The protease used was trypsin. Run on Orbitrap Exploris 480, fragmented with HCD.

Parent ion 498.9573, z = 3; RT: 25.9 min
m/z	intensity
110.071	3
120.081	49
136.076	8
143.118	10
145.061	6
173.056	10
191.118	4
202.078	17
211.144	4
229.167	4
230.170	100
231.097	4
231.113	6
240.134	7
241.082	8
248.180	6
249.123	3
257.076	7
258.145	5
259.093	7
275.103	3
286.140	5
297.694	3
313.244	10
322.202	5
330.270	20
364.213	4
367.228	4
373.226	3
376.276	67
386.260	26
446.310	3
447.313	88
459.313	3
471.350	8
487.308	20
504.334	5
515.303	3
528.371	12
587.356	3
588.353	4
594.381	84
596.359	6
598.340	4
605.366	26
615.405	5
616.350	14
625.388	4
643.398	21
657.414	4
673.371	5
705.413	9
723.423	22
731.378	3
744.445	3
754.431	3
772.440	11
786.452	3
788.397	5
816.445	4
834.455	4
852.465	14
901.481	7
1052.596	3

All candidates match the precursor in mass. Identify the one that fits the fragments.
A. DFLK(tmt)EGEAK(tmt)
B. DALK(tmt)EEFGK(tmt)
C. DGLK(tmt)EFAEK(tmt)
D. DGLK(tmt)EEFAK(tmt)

(D)

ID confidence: confident, 99%
Matched peaks: tag ion at 230.170, y2 at 447.313, y3 at 594.381, y1 at 376.276, imm. F at 120.081, y6^2 at 605.366, y4 at 723.423, b4 at 643.398, internal K(tmt)E at 487.308, internal K(tmt)EE at 616.350, y5 at 852.465, internal GLK(tmt) at 528.371, b5 at 772.440, b2 at 173.056, y4-H2O at 705.413, internal EE-H2O at 241.082, internal LK(tmt) at 471.350, b6 at 901.481, internal EE at 259.093, y6-H2O^2 at 596.359, a2 at 145.061, b3 at 286.140, a3 at 258.145, a4 at 615.405, b4^2 at 322.202, y5-H2O at 834.455, internal EE-CO at 231.097, internal GLK(tmt)E at 657.414, internal K(tmt)EE-H2O at 598.340, b4-H2O at 625.388, a5 at 744.445, b5-H2O at 754.431, internal K(tmt)E-CO at 459.313, y3^2 at 297.694